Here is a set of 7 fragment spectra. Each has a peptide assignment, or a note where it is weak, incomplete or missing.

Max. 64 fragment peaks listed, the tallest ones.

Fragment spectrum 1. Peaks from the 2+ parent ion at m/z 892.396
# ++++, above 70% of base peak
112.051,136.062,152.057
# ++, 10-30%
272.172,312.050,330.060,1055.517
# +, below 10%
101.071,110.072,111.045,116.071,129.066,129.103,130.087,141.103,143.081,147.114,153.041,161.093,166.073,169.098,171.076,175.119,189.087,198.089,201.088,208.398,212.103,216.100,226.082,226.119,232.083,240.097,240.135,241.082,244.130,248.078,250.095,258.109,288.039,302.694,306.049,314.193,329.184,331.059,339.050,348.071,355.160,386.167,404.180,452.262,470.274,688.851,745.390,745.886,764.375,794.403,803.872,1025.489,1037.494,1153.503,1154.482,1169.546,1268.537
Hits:
#1 STSQLNPASSSSS[Phospho]PTPR | 0.45
#2 STSQLNPASSS[Phospho]SSPTPR | 0.10
#3 STSQLNPAS[Phospho]SSSSPTPR | 0.10
#4 STSQLNPASS[Phospho]SSSPTPR | 0.10
#5 none of these | 0.25
Positional isomers that this scan does not fully resolve.
Precursor neutral mass: 1782.777 Da
Fragment annotation (top candidate):
ion	m/z
y1 +R	175.119
y2 +P	272.172
y4 +PT	470.274
y11	1153.503
b2 +ST	189.087
b4 +SQ	404.180
y4-H2O	452.262
y11-H3PO4	1055.517
y12-H3PO4	1169.546
b2-H2O	171.076
b3-H2O	258.109
b4-H2O	386.167
a2	161.093
Imm-Q	101.071

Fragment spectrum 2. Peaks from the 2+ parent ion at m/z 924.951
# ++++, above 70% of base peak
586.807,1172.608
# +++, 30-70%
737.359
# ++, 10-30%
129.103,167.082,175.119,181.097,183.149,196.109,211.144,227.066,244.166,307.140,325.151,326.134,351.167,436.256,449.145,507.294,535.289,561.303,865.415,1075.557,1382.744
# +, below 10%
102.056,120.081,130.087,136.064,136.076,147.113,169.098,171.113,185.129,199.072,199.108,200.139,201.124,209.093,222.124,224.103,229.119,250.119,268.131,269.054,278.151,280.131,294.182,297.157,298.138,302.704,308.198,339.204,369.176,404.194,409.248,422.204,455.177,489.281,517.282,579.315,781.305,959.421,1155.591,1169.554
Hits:
#1 TS[Phospho]PTPLPPIQPSSYQR | 0.85
#2 T[Phospho]SPTPLPPIQPSSYQR | 0.05
Positional isomers that this scan does not fully resolve.
Monoisotopic mass: 1847.8819 Da | Backbone bonds with an ion: 7 of 15 | Precursor neutral mass: 1847.887 Da
Fragment annotation (top candidate):
ion	m/z
y1 +R	175.119
y6	737.359
y7 +Q	865.415
y9 +PI	1075.557
y10 +P	1172.608
y10++	586.807
y12 +PL	1382.744
b2 +TS[Phospho]	269.054
y10-NH3	1155.591
b3-H3PO4	268.131
b4-H3PO4	369.176
b4-H2O	449.145
b6-H3PO4	579.315
internal-PT-CO	171.113
internal-PT-H2O	181.097
internal-PL-CO	183.149
internal-PT	199.108
internal-PL	211.144
internal-PLP	308.198
internal-PIQ	339.204
internal-PTPL	409.248
internal-PPIQ	436.256
Imm-Y	136.076

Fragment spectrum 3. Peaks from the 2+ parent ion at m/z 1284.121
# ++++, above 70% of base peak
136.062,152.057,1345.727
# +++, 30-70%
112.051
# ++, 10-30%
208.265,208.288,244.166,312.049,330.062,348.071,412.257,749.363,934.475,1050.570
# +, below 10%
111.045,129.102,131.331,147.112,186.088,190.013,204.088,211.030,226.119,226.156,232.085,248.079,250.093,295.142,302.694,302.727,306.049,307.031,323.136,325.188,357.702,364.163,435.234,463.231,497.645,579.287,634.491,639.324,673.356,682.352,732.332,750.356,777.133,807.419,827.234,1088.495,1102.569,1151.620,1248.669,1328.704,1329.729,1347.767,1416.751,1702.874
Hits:
#1 NATSS[Phospho]PQVTNAAPPTPNQGNKPAPK | 0.35
#2 NATS[Phospho]SPQVTNAAPPTPNQGNKPAPK | 0.35
#3 NAT[Phospho]SSPQVTNAAPPTPNQGNKPAPK | 0.15
#4 none of these | 0.15
Positional isomers that this scan does not fully resolve.
Precursor neutral mass: 2566.227 Da
Fragment annotation (top candidate):
ion	m/z
y1 +K	147.112
y2 +P	244.166
y4 +PA	412.257
y10	1050.570
y11 +T	1151.620
y12 +P	1248.669
y13 +P	1345.727
y13++	673.356
y14 +A	1416.751
y17 +TNA	1702.874
b2 +NA	186.088
y1-H2O	129.102
y2-H2O	226.156
y13-NH3	1328.704
internal-PQV	325.188
internal-PNQGNK	639.324

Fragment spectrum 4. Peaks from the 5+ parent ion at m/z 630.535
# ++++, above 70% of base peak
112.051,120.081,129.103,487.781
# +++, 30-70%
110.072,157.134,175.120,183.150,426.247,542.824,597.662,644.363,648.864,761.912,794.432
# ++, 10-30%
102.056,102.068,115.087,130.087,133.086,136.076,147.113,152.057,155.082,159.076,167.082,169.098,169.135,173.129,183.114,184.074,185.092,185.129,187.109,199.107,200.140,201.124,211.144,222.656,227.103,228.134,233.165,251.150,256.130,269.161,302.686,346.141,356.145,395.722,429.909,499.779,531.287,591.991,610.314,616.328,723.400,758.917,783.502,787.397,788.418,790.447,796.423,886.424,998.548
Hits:
#1 RSS[Phospho]IPPSVLSATTAIAAGTPGVYKPSDLRR | 0.35
#2 RS[Phospho]SIPPSVLSATTAIAAGTPGVYKPSDLRR | 0.25
#3 none of these | 0.40
Positional isomers that this scan does not fully resolve.
Precursor neutral mass: 3147.639 Da
Fragment annotation (top candidate):
ion	m/z
y1 +R	175.120
y3++ +LR	222.656
y11++	644.363
y11+++	429.909
y13++ +GT	723.400
y14++ +A	758.917
y15++ +A	794.432
b4-H3PO4	426.247
b8-H2O	886.424
Imm-Y	136.076

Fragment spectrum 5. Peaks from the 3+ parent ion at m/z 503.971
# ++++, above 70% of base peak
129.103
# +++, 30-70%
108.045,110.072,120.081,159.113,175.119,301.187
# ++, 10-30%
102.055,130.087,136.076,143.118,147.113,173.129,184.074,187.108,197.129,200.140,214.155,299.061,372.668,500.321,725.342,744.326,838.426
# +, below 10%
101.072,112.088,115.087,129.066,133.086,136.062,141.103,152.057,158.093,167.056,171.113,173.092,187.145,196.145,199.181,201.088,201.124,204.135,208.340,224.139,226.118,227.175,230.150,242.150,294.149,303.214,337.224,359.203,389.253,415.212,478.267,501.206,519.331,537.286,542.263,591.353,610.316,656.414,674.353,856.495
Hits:
#1 QIILSVAEGVAKPGK | 0.99
Monoisotopic mass: 1508.8926 Da | Backbone bonds with an ion: 7 of 14 | Precursor neutral mass: 1508.891 Da
Fragment annotation:
ion	m/z
y1 +K	147.113
y2 +G	204.135
y3 +P	301.187
y5 +AK	500.321
y7 +GV	656.414
y9 +AE	856.495
b2 +QI	242.150
y1-H2O	129.103
y1-NH3	130.087
y2-NH3	187.108
b2-H2O	224.139
b3-H2O	337.224
a1	101.072
a2	214.155
Imm-E	102.055

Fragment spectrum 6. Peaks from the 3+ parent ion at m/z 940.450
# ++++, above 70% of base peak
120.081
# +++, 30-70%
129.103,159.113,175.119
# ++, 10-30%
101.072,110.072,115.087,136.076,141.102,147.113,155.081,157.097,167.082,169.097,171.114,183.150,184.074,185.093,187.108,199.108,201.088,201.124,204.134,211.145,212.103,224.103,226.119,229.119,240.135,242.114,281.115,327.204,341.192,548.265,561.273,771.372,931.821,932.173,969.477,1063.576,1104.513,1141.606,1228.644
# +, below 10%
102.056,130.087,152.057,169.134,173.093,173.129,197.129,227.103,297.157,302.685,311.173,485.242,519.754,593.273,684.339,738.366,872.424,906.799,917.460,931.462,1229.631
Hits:
#1 SVGGPETRFPISPSGITS[Phospho]PTSSQQHGK | 0.85
#2 none of these | 0.15
Monoisotopic mass: 2818.3287 Da | Backbone bonds with an ion: 11 of 26 | Precursor neutral mass: 2818.328 Da
Fragment annotation:
ion	m/z
y1 +K	147.113
y2 +G	204.134
y3 +H	341.192
y6 +SQQ	684.339
y7 +S	771.372
y8 +T	872.424
y9 +P	969.477
y9++	485.242
b2 +SV	187.108
b9	931.462
b11 +PI	1141.606
b12 +S	1228.644
y1-H2O	129.103
y1-NH3	130.087
y10-H3PO4++	519.754
b2-H2O	169.097
b3-H2O	226.119
a2	159.113
internal-GGP	212.103
internal-PSG-H2O	224.103
internal-PSG	242.114
internal-VGGP	311.173
Imm-Q	101.072
Imm-E	102.056
Imm-H	110.072
Imm-F	120.081

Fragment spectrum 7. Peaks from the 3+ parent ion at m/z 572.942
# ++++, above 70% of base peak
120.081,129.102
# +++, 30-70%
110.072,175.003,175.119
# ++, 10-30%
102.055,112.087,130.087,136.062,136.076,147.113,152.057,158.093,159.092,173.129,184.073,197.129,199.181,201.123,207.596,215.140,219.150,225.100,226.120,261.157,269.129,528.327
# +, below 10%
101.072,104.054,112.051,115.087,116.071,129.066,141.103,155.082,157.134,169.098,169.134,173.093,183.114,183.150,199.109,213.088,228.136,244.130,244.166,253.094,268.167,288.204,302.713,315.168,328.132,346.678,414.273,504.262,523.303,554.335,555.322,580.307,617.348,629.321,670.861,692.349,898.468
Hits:
#1 ISHRDT[Phospho]LSFATFNK | 0.45
#2 IS[Phospho]HRDTLSFATFNK | 0.25
#3 ISHRDTLS[Phospho]FATFNK | 0.20
Positional isomers that this scan does not fully resolve.
Precursor neutral mass: 1715.804 Da
Fragment annotation (top candidate):
ion	m/z
y1 +K	147.113
y2 +N	261.157
y5 +ATF	580.307
b2 +IS	201.123
y1-H2O	129.102
y1-NH3	130.087
y2-NH3	244.130
b2-H2O	183.114
b6-H3PO4	692.349
b6-H3PO4++	346.678
a2	173.129
Imm-H	110.072
Imm-R-NH3	112.087
Imm-F	120.081

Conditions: Sample origin: Neurospora crassa. Digestion: trypsin. Instrument used: Q Exactive.